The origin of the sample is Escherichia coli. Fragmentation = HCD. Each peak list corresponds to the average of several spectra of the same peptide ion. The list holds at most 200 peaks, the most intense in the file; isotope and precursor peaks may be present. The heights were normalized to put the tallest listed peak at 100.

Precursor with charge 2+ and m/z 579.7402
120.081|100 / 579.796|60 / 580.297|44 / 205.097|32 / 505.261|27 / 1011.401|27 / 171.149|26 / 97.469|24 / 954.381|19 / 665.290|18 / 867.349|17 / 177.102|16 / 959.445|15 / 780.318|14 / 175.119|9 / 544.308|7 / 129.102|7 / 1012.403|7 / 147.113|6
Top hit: FGSSDC[+57.0215]PSSSK
Confidence: firm
Modified residues: carbamidomethylation on C6; From protein: NADP-dependent malic enzyme (maeB, P76558); Protein positions: 637-647; Species: Escherichia coli; Residues the ladder does not order: P7-S10
Identified fragments: 120.081: immonium F, 205.097: b(2), 505.261: y(5), 1011.401: y(10), 954.381: y(9), 665.290: y(6), 867.349: y(8), 177.102: a(2), 780.318: y(7), 129.102: y(1)-H2O, 1012.403: y(10) isotope, 147.113: y(1)